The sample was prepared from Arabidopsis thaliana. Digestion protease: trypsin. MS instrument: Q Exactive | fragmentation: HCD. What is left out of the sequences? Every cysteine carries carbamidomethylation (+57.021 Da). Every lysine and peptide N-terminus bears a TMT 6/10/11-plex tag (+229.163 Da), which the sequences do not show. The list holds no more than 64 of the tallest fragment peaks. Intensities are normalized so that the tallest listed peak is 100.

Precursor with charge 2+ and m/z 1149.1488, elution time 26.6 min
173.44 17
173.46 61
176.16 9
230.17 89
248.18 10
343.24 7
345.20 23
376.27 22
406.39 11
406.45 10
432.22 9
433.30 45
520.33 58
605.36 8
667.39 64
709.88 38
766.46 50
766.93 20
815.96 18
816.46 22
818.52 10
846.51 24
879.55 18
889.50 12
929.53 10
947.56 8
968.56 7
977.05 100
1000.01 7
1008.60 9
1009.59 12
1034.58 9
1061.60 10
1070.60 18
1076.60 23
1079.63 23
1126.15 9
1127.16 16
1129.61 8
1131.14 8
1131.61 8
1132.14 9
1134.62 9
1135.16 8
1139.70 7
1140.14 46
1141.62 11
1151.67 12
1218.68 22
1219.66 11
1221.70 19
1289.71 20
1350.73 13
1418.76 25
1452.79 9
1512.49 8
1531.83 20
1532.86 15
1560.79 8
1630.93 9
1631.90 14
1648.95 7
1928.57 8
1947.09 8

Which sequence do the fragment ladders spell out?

Neutral mass 2296.283 Da (precursor m/z 1149.1488, 2+).

y series | from C-terminus | start H2O + H+ (19.018):
y1 376.27: +357.25 = K(+229.16)
y2 433.30: +57.03 = G
y3 520.33: +87.03 = S
y4 667.39: +147.06 = F
y5 766.46: +99.07 = V
y6 879.55: +113.09 = L/I
y7 1008.60: +129.05 = E
y8 1079.63: +71.03 = A
y10 1221.70: +142.07 = perhaps A + A
y11 1350.73: +129.03 = E
From the final y ion to the full peptide (MH+): 946.56 = a gap that this step does not resolve

Series: b; read from: N-terminus; start: a proton (1.007):
b1 345.20: +344.19 = D with the terminal +229.16
b2 432.22: +87.02 = S
b4 846.51: +414.29 = a gap that may be G + K(+229.16) (this step gives no order)
b5 947.56: +101.05 = T
b6 1076.60: +129.04 = E
b8 1218.68: +142.08 = perhaps A + A
b9 1289.71: +71.03 = A
b10 1418.76: +129.05 = E
b11 1531.83: +113.07 = L/I

That gives DS[414.29]TE[142.08]AELVFSGK; these steps do not settle the rest. L = Leu or Ile.

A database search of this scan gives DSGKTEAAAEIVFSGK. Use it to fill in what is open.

Gap 414.29 -> GK(+229.16) (414.279)
Gap 142.08 -> AA (142.074)
The whole peptide comes to 2296.288 Da, against 2296.283 measured.

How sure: very strong
Peak assignments: 977.05 -> y15++ | 230.17 -> whole tag | 667.39 -> y4+ | 520.33 -> y3+ | 766.46 -> y5+ | 1140.14 -> precursor-H2O++ | 433.30 -> y2+ | 709.88 -> b10++ | 1418.76 -> b10+ | 846.51 -> b4+ | 1079.63 -> y8+ | 345.20 -> b1+ | 1076.60 -> b6+ | 1218.68 -> b8+ | 816.46 -> b12++ isotope | 376.27 -> y1+ | 1289.71 -> b9+ | 1531.83 -> b11+ | 1221.70 -> y10+ | 879.55 -> y6+ | 815.96 -> b12++ | 1350.73 -> y11+ | 889.50 -> b13++ | 929.53 -> b5-H2O+ | 818.52 -> a4+ | 1630.93 -> b12+ | 432.22 -> b2+ | 1008.60 -> y7+ | 1129.61 -> b7-H2O+ | 947.56 -> b5+ | 968.56 -> y15-NH3++